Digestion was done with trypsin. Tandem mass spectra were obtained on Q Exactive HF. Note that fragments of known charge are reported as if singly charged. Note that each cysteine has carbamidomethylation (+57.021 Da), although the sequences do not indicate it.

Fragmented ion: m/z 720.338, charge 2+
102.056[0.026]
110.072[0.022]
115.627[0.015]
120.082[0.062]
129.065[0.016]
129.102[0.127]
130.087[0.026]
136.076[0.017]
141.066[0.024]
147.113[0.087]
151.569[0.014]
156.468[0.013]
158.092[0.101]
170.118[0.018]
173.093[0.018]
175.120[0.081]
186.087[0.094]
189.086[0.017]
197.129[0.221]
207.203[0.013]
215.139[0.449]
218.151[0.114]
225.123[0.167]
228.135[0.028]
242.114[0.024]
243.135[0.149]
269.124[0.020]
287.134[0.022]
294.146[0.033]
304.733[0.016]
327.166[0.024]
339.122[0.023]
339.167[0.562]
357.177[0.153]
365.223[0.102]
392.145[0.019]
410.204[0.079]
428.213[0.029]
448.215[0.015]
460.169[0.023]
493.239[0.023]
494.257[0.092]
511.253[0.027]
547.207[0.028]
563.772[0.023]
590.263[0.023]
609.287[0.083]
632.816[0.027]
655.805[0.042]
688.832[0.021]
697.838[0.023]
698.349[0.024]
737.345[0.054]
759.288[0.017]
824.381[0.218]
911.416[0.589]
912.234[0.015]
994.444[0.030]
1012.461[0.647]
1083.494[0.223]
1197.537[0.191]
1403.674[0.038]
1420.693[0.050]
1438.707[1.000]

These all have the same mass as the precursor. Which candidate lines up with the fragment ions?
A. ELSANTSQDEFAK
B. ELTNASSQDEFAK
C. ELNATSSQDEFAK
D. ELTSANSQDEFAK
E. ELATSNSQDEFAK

The answer is C.

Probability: 99%
Peak assignments: {"102.056": "a(1)", "120.082": "imm(F)", "129.102": "y(1)-H2O", "130.087": "y(1)-NH3", "147.113": "y(1)", "158.092": "int. NA-CO", "173.093": "int. AT", "186.087": "int. NA", "189.086": "int. TS", "215.139": "a(2)", "218.151": "y(2)", "225.123": "b(2)-H2O", "228.135": "int. LN", "243.135": "b(2)", "269.124": "int. NAT-H2O", "287.134": "int. NAT", "339.167": "b(3)-H2O", "357.177": "b(3)", "365.223": "y(3)", "392.145": "int. DEF", "410.204": "b(4)-H2O", "428.213": "b(4)", "460.169": "int. SQDE", "494.257": "y(4)", "511.253": "b(5)-H2O", "590.263": "y(11)-H2O^2+", "609.287": "y(5)", "655.805": "y(12)^2+", "737.345": "y(6)", "824.381": "y(7)", "911.416": "y(8)", "994.444": "y(9)-H2O", "1012.461": "y(9)", "1083.494": "y(10)", "1197.537": "y(11)"}